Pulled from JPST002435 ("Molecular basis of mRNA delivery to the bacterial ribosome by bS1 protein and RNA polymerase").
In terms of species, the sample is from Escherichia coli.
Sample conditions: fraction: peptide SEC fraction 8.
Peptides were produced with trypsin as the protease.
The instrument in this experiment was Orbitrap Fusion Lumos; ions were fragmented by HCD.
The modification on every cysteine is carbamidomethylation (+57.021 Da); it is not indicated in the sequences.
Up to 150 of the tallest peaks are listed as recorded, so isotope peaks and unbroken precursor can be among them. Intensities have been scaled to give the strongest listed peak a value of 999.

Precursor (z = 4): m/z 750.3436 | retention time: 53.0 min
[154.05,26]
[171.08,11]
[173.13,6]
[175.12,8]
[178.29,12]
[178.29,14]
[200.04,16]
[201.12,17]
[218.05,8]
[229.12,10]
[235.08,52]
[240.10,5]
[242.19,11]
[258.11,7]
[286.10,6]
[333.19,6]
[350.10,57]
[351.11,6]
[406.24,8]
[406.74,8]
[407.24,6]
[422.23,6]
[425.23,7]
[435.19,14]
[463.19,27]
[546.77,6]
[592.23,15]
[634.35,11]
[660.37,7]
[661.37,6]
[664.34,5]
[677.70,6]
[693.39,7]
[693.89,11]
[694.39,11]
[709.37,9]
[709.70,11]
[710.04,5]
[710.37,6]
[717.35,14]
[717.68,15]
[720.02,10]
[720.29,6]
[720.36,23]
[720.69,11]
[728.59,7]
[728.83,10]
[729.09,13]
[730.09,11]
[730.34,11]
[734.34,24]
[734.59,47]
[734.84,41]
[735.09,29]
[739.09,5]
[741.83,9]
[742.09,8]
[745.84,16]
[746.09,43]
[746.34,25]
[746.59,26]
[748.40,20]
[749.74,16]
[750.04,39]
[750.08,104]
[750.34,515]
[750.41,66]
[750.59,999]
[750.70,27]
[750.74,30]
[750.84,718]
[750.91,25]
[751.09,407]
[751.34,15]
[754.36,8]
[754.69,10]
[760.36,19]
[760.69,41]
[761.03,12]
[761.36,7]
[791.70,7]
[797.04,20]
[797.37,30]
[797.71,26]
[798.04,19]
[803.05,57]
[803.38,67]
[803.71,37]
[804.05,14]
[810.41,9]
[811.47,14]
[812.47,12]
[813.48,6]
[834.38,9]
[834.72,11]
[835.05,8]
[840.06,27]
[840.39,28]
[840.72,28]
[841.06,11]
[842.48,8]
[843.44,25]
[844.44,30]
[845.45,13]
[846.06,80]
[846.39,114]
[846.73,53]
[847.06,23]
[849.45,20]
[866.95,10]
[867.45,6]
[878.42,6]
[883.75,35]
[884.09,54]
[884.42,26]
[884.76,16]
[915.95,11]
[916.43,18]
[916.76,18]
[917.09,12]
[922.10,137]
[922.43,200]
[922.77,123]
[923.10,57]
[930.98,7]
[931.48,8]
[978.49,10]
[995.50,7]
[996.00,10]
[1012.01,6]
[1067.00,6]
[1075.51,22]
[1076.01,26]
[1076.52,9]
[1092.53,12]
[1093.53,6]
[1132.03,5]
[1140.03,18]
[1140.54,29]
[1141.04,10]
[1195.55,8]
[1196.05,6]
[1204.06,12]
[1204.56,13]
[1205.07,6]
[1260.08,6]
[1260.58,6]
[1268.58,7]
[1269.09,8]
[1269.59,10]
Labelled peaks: 175.12 y1, 634.35 y5, 748.40 y6, 849.45 y7, 425.23 y7^2, 978.49 y8, 1092.53 y9, 546.77 y9^2, 810.41 y13^2, 866.95 y14^2, 930.98 y15^2, 995.50 y16^2, 1075.51 y17^2, 717.35 y17^3, 1140.03 y18^2, 760.36 y18^3, 1204.06 y19^2, 803.05 y19^3, 1268.58 y20^2, 846.06 y20^3, 883.75 y21^3, 922.10 y22^3, 728.59 y23^4, 235.08 b2, 350.10 b3, 463.19 b4, 592.23 b5, 720.29 b6, 1067.00 y17-NH3^2, 1195.55 y19-NH3^2, 1260.08 y20-NH3^2, 171.08 b2-CH4SO, 286.10 b3-CH4SO, 435.19 a4, 734.34 precursor-CH4SO^4, 745.84 precursor-H2O^4, 746.09 precursor-NH3^4, 750.34 precursor^4, 201.12 int(DL-CO), 229.12 int(DL), 240.10 int(EQ-H2O), 258.11 int(EQ), 351.11 b3+i, 717.68 y17^3+i, 728.83 y23^4+i, 729.09 y23^4+2i, 734.59 precursor-CH4SO^4+i, 734.84 precursor-CH4SO^4+2i, 735.09 precursor-CH4SO^4+3i, 746.34 precursor-NH3^4+i, 746.59 precursor-NH3^4+2i, 750.59 precursor^4+i, 750.84 precursor^4+2i, 751.09 precursor^4+3i, 760.69 y18^3+i, 761.03 y18^3+2i, 761.36 y18^3+3i, 803.38 y19^3+i, 803.71 y19^3+2i, 804.05 y19^3+3i, 846.39 y20^3+i, 846.73 y20^3+2i, 847.06 y20^3+3i, 867.45 y14^2+i, 884.09 y21^3+i, 884.42 y21^3+2i, 884.76 y21^3+3i, 922.43 y22^3+i, 922.77 y22^3+2i, 923.10 y22^3+3i, 931.48 y15^2+i, 996.00 y16^2+i, 1076.01 y17^2+i, 1076.52 y17^2+2i, 1093.53 y9+i, 1140.54 y18^2+i, 1141.04 y18^2+2i, 1196.05 y19-NH3^2+i, 1204.56 y19^2+i, 1205.07 y19^2+2i, 1260.58 y20-NH3^2+i, 1269.09 y20^2+i, 1269.59 y20^2+2i
Candidate sequences:
#1 SM[Oxidation]DLEQECEQLREELNETNSE[Methyl]TKR (0.90)
Monoisotopic mass: 2997.3292 Da
Precursor error: +5.4 ppm
Share of listed intensity explained: 82%
Bond coverage: 17 of 23
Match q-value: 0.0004
Protein match: DNA-directed RNA polymerase subunit beta' (rpoC, P0A8T8)
Position in protein: 191-214
Taxon: Escherichia coli